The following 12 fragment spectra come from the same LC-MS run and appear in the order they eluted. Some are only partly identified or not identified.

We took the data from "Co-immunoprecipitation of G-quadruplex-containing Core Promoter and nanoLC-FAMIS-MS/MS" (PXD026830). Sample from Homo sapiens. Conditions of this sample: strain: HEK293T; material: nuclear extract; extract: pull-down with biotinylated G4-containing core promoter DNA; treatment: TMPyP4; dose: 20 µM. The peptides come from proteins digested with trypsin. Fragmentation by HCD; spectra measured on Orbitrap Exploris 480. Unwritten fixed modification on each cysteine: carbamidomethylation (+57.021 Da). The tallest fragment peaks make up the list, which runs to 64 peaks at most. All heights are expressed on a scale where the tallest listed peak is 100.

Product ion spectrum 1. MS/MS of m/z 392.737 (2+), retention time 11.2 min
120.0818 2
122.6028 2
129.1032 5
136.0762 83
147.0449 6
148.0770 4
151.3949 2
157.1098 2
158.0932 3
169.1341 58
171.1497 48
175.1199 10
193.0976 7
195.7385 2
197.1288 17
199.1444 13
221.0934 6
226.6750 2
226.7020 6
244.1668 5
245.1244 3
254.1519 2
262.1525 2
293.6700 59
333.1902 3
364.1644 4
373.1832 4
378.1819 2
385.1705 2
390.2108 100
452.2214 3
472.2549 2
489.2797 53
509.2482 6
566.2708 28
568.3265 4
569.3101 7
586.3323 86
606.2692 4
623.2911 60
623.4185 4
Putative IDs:
- VVPVGASR, probability 99%
Formula: C34H61N11O10
Cleavages seen: 6 of 7
Source protein: Suppressor of SWI4 1 homolog (PPAN, Q9NQ55)
Assignments: 175.1199 -> y1 +R; 262.1525 -> y2 +S; 333.1902 -> y3 +A; 390.2108 -> y4 +G; 489.2797 -> y5 +V; 586.3323 -> y6 +P; 293.6700 -> y6++; 199.1444 -> b2 +VV; 157.1098 -> y1-H2O; 158.0932 -> y1-NH3; 245.1244 -> y2-NH3; 373.1832 -> y4-NH3; 472.2549 -> y5-NH3; 568.3265 -> y6-H2O; 569.3101 -> y6-NH3; 171.1497 -> a2; 169.1341 -> internal VP-CO; 197.1288 -> internal VP; 254.1519 -> internal PVG

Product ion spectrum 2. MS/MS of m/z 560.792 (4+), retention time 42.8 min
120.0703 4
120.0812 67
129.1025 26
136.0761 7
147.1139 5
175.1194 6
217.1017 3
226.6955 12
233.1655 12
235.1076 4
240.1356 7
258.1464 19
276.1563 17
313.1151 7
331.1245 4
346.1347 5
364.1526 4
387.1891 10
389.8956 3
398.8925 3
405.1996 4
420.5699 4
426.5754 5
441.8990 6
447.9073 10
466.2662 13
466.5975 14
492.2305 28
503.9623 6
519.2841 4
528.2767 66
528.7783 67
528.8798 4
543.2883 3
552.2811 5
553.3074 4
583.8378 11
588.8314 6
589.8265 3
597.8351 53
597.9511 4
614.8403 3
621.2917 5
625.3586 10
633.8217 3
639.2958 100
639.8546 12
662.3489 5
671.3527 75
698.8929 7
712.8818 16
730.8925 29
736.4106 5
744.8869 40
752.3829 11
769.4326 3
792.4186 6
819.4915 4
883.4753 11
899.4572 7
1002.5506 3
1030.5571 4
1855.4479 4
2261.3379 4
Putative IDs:
- GGSEKPKRPVSAM(ox)FIFSEEK, probability 90%
Formula: C99H158N26O31S
Cleavages seen: 9 of 19
Source protein: Nucleolar transcription factor 1 (UBTF, P17480)
Assignments: 147.1139 -> y1 +K; 276.1563 -> y2 +E; 405.1996 -> y3 +E; 492.2305 -> y4 +S; 639.2958 -> y5 +F; 752.3829 -> y6 +I; 899.4572 -> y7 +F; 331.1245 -> b4; 597.8351 -> b12++; 398.8925 -> b12+++; 671.3527 -> b13++ +M(ox); 447.9073 -> b13+++; 744.8869 -> b14++ +F; 129.1025 -> y1-H2O; 258.1464 -> y2-H2O; 387.1891 -> y3-H2O; 621.2917 -> y5-H2O; 313.1151 -> b4-H2O; 553.3074 -> b11-H2O++; 588.8314 -> b12-H2O++; 662.3489 -> b13-H2O++; 792.4186 -> b15-H2O++; 235.1076 -> internal FS; 364.1526 -> internal FSE; 120.0812 -> immonium F

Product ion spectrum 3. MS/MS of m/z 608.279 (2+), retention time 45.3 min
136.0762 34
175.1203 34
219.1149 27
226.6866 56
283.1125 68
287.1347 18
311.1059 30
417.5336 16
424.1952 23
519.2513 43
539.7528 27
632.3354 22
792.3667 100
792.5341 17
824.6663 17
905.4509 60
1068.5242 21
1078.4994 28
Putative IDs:
- M(ox)YLCLSQER, probability 99%
Formula: C50H82N14O17S2
Cleavages seen: 6 of 8
Source protein: Recombining binding protein suppressor of hairless (RBPJ, Q06330)
Assignments: 175.1203 -> y1 +R; 519.2513 -> y4 +SQE; 632.3354 -> y5 +L; 792.3667 -> y6 +C; 905.4509 -> y7 +L; 1068.5242 -> y8 +Y; 311.1059 -> b2 +M(ox)Y; 287.1347 -> y2-NH3; 283.1125 -> a2; 136.0762 -> immonium Y

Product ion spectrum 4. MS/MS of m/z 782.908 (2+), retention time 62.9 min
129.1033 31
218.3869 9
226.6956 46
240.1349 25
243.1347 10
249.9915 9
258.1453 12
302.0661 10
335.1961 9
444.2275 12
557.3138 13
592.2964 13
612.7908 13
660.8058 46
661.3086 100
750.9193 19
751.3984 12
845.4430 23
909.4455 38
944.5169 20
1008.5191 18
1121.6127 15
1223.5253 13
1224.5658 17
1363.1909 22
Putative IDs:
- KEWLVGM(ox)LGAESTK, probability 90%
Formula: C69H113N17O22S
Cleavages seen: 6 of 13
Source protein: DNA topoisomerase 2-beta (TOP2B, Q02880)
Assignments: 335.1961 -> y3 +STK; 592.2964 -> y6 +GAE; 909.4455 -> y9 +GM(ox)L; 1008.5191 -> y10 +V; 1121.6127 -> y11 +L; 258.1453 -> b2 +KE; 444.2275 -> b3 +W; 557.3138 -> b4 +L; 129.1033 -> y1-H2O; 845.4430 -> y9-CH4SO; 944.5169 -> y10-CH4SO; 240.1349 -> b2-H2O; 750.9193 -> prec-CH4SO++

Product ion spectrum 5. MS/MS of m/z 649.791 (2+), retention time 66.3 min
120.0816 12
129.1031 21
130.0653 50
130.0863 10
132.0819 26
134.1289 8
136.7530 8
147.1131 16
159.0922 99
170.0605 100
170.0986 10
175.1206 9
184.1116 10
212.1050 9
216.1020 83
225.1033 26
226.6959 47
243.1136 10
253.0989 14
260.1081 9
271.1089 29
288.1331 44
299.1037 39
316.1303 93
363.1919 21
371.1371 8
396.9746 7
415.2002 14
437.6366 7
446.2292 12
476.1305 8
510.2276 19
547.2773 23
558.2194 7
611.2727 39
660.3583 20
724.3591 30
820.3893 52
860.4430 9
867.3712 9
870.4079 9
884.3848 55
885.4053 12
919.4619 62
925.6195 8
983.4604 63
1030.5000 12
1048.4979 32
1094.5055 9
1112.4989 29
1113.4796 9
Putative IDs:
- WEVCLTM(ox)SEK, probability 99%
Formula: C55H87N13O19S2
Cleavages seen: 8 of 9
Source protein: DNA topoisomerase 2-alpha (TOP2A, P11388)
Assignments: 147.1131 -> y1 +K; 363.1919 -> y3 +SE; 510.2276 -> y4 +M(ox); 611.2727 -> y5 +T; 724.3591 -> y6 +L; 884.3848 -> y7 +C; 983.4604 -> y8 +V; 1112.4989 -> y9 +E; 316.1303 -> b2 +WE; 415.2002 -> b3 +V; 129.1031 -> y1-H2O; 130.0863 -> y1-NH3; 446.2292 -> y4-CH4SO; 547.2773 -> y5-CH4SO; 660.3583 -> y6-CH4SO; 820.3893 -> y7-CH4SO; 867.3712 -> y7-NH3; 919.4619 -> y8-CH4SO; 1048.4979 -> y9-CH4SO; 1094.5055 -> y9-H2O; 288.1331 -> a2; 260.1081 -> internal VC; 159.0922 -> immonium W

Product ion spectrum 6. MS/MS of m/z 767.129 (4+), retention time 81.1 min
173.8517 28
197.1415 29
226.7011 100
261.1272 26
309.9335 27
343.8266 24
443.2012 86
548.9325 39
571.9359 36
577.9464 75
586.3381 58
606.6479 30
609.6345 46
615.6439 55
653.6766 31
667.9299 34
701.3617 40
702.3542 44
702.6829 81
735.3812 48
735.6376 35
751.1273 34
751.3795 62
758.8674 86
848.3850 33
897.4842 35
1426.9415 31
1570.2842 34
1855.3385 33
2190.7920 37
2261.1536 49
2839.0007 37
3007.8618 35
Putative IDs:
- NGRDPGEARPDITHQSLLM(ox)LM(ox)DSPLNR, probability 90%
Formula: C126H209N41O44S2
Cleavages seen: 9 of 26
Source protein: Ribosomal RNA small subunit methyltransferase NEP1 (EMG1, Q92979)
Assignments: 586.3381 -> y5; 701.3617 -> y6 +D; 848.3850 -> y7 +M(ox); 443.2012 -> b4; 758.8674 -> b14++; 548.9325 -> b15+++ +Q; 577.9464 -> b16+++ +S; 615.6439 -> b17+++ +L; 702.3542 -> b19+++ +LM(ox); 897.4842 -> y8-CH4SO; 751.1273 -> prec-CH4SO++++; 702.6829 -> b19+++ iso1; 751.3795 -> prec-CH4SO++++ iso1

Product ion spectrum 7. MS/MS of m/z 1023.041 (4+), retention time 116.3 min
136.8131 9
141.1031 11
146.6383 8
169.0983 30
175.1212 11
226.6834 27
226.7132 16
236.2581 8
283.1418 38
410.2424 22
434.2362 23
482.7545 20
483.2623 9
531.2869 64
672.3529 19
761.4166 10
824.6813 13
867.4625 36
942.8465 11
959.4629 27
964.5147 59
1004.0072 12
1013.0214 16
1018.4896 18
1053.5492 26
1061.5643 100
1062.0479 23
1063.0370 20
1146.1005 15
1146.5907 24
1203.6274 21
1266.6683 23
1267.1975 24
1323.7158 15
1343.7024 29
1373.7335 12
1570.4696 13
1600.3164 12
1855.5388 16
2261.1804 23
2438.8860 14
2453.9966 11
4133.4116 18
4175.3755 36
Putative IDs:
- IRKPSLLYEGFESPTM(ox)ASVPALQLTPANPPPPEVSNPK, probability 60%
- something unlisted, probability 40%
Assignments: 867.4625 -> y8; 434.2362 -> y8++; 964.5147 -> y9 +P; 482.7545 -> y9++; 1061.5643 -> y10 +P; 531.2869 -> y10++; 1343.7024 -> y13 +PAN; 672.3529 -> y13++; 1062.0479 -> b19++; 1146.1005 -> b21++ +PA; 1266.6683 -> b23++ +LQ; 1373.7335 -> b25++ +LT; 1004.0072 -> b18-NH3++; 1053.5492 -> b19-NH3++; 141.1031 -> internal PA-CO; 169.0983 -> internal PA; 283.1418 -> internal PAN; 410.2424 -> internal PALQ

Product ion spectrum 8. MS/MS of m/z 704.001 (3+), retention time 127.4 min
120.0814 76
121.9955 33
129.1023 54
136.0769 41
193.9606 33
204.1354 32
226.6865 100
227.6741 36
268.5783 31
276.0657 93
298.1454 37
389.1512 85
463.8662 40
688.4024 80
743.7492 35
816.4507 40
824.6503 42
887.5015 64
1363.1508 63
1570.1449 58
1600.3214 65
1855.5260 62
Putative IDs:
- DCIIVGGM(ox)DM(ox)VAQALELSR, probability 90%
Formula: C86H148N24O31S3
Cleavages seen: 5 of 18
Source protein: Probable ATP-dependent RNA helicase DDX49 (DDX49, Q9Y6V7)
Assignments: 688.4024 -> y6; 816.4507 -> y7 +Q; 887.5015 -> y8 +A; 276.0657 -> b2 +DC; 389.1512 -> b3 +I

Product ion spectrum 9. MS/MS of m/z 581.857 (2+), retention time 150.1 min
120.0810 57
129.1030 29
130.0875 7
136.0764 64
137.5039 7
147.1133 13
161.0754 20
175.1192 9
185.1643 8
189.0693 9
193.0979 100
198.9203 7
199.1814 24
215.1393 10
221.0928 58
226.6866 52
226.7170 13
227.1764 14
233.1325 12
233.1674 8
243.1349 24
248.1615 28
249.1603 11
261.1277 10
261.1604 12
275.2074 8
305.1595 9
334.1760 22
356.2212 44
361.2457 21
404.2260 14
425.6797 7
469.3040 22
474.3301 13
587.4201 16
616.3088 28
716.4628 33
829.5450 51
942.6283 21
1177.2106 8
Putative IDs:
- GYLLELLLTK, probability 99%
Formula: C56H95N11O15
Cleavages seen: 8 of 9
Source protein: DNA polymerase theta (POLQ, O75417)
Assignments: 147.1133 -> y1 +K; 248.1615 -> y2 +T; 361.2457 -> y3 +L; 474.3301 -> y4 +L; 587.4201 -> y5 +L; 716.4628 -> y6 +E; 829.5450 -> y7 +L; 942.6283 -> y8 +L; 221.0928 -> b2 +GY; 334.1760 -> b3 +L; 129.1030 -> y1-H2O; 130.0875 -> y1-NH3; 193.0979 -> a2; 199.1814 -> internal LL-CO; 215.1393 -> internal LT; 227.1764 -> internal LL; 243.1349 -> internal LE; 356.2212 -> internal LLE; 469.3040 -> internal LLEL; 136.0764 -> immonium Y

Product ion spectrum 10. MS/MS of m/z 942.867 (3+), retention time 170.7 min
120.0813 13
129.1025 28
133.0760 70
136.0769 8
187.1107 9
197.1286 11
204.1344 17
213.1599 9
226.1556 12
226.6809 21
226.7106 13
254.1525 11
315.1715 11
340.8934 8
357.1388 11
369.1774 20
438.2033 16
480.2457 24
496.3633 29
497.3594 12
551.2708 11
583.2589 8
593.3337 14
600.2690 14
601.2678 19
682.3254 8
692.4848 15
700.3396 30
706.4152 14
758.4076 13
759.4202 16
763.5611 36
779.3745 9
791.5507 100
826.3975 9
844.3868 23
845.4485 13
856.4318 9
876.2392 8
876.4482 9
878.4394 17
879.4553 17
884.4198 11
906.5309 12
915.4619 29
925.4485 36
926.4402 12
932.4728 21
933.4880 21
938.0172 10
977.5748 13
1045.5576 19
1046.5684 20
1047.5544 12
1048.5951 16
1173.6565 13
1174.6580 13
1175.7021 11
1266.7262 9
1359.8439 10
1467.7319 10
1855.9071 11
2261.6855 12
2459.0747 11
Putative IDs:
- RLLIPVVPGVDSLNSAM(ox)AASILLFEGK, probability 90%
Formula: C128H216N32O37S
Cleavages seen: 11 of 26
Source protein: rRNA methyltransferase 3, mitochondrial (MRM3, Q9HC36)
Assignments: 204.1344 -> y2 +GK; 480.2457 -> y4 +FE; 593.3337 -> y5 +L; 706.4152 -> y6 +L; 906.5309 -> y8 +SI; 977.5748 -> y9 +A; 1048.5951 -> y10 +A; 1467.7319 -> y14; 496.3633 -> b4; 692.4848 -> b6 +PV; 791.5507 -> b7 +V; 1359.8439 -> b13; 129.1025 -> y1-H2O; 187.1107 -> y2-NH3; 315.1715 -> y3-H2O; 932.4728 -> y18-H2O++; 763.5611 -> a7; 254.1525 -> internal VPG; 369.1774 -> internal PGVD; 120.0813 -> immonium F

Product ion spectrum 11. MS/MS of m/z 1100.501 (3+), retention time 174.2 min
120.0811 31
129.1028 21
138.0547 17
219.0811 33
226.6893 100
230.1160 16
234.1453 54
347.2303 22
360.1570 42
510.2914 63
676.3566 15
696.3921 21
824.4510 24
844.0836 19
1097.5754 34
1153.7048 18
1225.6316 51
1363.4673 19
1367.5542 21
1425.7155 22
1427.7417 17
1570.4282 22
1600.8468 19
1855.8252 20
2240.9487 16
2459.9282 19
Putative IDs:
- AM(ox)FESQSEDELTPFDMSIQCIQSVYISK, probability 80%
- AMFESQSEDELTPFDM(ox)SIQCIQSVYISK, probability 10%
Too few site-determining ions to place the modification firmly.
Source protein: X-ray repair cross-complementing protein 6 (XRCC6, P12956)
Assignments, assuming the first: 234.1453 -> y2 +SK; 347.2303 -> y3 +I; 510.2914 -> y4 +Y; 696.3921 -> y6 +SV; 824.4510 -> y7 +Q; 1097.5754 -> y9 +CI; 1225.6316 -> y10 +Q; 1425.7155 -> y12 +SI; 219.0811 -> b2 +AM(ox); 129.1028 -> y1-H2O; 1367.5542 -> b12-NH3; 360.1570 -> internal PFD; 120.0811 -> immonium F

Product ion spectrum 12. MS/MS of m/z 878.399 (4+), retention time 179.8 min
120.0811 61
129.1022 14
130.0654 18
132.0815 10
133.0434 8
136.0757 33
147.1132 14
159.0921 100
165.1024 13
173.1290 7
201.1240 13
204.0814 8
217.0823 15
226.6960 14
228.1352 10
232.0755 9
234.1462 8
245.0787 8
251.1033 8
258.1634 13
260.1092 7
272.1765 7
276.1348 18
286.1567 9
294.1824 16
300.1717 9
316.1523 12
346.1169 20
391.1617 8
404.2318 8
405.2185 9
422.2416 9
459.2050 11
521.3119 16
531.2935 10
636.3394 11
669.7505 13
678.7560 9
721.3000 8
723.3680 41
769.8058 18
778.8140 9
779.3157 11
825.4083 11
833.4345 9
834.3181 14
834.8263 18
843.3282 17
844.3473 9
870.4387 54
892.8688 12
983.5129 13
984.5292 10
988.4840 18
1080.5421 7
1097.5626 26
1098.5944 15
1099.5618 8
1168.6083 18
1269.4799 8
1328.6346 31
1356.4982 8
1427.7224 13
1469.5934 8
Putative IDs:
- FQDMMGHGSDYSLSEVLWVCANLFSDVQFK, probability 99%
Formula: C157H228N38O48S3
Cleavages seen: 20 of 29
Source protein: X-ray repair cross-complementing protein 6 (XRCC6, P12956)
Assignments: 147.1132 -> y1 +K; 294.1824 -> y2 +F; 422.2416 -> y3 +Q; 521.3119 -> y4 +V; 636.3394 -> y5 +D; 723.3680 -> y6 +S; 870.4387 -> y7 +F; 983.5129 -> y8 +L; 1097.5626 -> y9 +N; 1168.6083 -> y10 +A; 1328.6346 -> y11 +C; 1427.7224 -> y12 +V; 276.1348 -> b2 +FQ; 391.1617 -> b3 +D; 1269.4799 -> b11; 1356.4982 -> b12 +S; 678.7560 -> b12++; 1469.5934 -> b13 +L; 778.8140 -> b14++ +S; 843.3282 -> b15++ +E; 892.8688 -> b16++ +V; 129.1022 -> y1-H2O; 404.2318 -> y3-H2O; 405.2185 -> y3-NH3; 1080.5421 -> y9-NH3; 669.7505 -> b12-H2O++; 769.8058 -> b14-H2O++; 834.3181 -> b15-H2O++; 834.8263 -> b15-NH3++; 173.1290 -> internal SL-CO; 201.1240 -> internal SL; 204.0814 -> internal CA-CO; 217.0823 -> internal SE; 228.1352 -> internal NL; 232.0755 -> internal CA; 251.1033 -> internal YS; 258.1634 -> internal WV-CO; 260.1092 -> internal VC; 272.1765 -> internal LW-CO; 286.1567 -> internal WV; 300.1717 -> internal LW; 316.1523 -> internal SEV; 346.1169 -> internal CAN; 459.2050 -> internal CANL; 120.0811 -> immonium F; 133.0434 -> immonium C(cam); 136.0757 -> immonium Y; 159.0921 -> immonium W; 779.3157 -> b14++ iso1